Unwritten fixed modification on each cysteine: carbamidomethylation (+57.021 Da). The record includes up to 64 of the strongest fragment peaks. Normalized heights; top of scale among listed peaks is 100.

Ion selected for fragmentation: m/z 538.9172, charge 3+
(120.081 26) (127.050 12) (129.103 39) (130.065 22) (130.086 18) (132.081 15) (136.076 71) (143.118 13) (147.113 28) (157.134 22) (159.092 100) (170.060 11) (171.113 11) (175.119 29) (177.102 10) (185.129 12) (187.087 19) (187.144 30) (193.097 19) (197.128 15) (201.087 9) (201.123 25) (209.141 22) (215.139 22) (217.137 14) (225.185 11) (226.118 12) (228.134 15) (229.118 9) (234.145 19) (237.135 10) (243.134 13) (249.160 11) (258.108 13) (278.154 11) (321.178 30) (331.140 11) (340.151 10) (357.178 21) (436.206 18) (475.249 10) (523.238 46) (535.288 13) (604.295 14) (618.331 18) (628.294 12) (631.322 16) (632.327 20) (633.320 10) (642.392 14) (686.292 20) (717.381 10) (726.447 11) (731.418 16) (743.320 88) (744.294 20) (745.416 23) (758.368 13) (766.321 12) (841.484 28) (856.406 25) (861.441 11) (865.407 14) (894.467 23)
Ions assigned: 129.10 [y(1)-H2O], 130.09 [y(1)-NH3], 136.08 [imm(Y)], 147.11 [y(1)], 234.15 [y(2)], 321.18 [y(3)], 357.18 [int VQE], 436.21 [y(4)], 523.24 [y(5)], 628.29 [b(6)], 743.32 [y(7)], 856.41 [y(8)]
Candidate: GDVQEVMLGYSDSSK (99%)
Mods: none
Calculated mass: 1613.7243 Da
Error: +3.4 ppm
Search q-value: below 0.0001
Source protein: Phosphoenolpyruvate carboxylase (ppc, A0ABY6I6E5)
Location: 553-567
Species: Streptomyces peucetius
Measured neutral mass: 1613.730 Da
Residues whose order the peaks leave open: G1-V6, G9-Y10

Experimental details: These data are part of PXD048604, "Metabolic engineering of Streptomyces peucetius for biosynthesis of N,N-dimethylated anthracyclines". The sample material stems from Streptomyces peucetius subsp. caesius. Protease for the digest: trypsin. Spectra from Q Exactive HF, fragmentation method HCD.